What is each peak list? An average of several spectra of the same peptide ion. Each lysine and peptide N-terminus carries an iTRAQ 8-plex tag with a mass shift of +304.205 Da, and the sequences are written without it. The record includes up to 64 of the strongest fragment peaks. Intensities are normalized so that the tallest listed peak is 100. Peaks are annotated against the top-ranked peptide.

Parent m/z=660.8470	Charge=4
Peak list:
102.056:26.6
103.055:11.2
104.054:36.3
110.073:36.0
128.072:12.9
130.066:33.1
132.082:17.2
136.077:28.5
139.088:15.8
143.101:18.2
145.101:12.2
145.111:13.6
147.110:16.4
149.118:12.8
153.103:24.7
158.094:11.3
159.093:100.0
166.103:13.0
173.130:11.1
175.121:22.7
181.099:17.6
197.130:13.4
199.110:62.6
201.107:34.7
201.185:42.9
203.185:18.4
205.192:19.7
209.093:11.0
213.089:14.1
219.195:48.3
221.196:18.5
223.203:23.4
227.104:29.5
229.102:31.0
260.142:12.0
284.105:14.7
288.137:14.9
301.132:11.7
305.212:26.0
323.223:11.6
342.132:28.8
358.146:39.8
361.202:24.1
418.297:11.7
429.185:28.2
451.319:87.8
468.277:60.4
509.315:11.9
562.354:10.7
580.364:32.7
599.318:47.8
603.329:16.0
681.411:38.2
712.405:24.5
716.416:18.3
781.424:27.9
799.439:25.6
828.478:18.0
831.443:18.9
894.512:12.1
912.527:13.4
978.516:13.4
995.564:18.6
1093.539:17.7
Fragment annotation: 102.06 = Imm-E, 104.05 = Imm-M, 136.08 = Imm-Y, 159.09 = Imm-W, 305.21 = tag ion, 358.15 = internal PME, 429.19 = internal APME, 451.32 = y1, 468.28 = b1, 562.35 = y2-H2O, 580.36 = y2, 599.32 = b2, 681.41 = y3, 712.41 = b3, 781.42 = b4-H2O, 799.44 = b4, 828.48 = y4, 894.51 = b5-H2O, 912.53 = b5, 995.56 = b6-H2O
Possible peptides:
  YMLSLTWNAPMEAFTEK (0.99)
Calculated monoisotopic mass: 2639.3589 Da; Matched intensity: 44%; Protein: NADPH:quinone oxidoreductase MdaB (mdaB, P0AEY5); Species: Escherichia coli; Stretches of unproven order: T6-A13

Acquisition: Species: Escherichia coli. Fragmentation was carried out by HCD.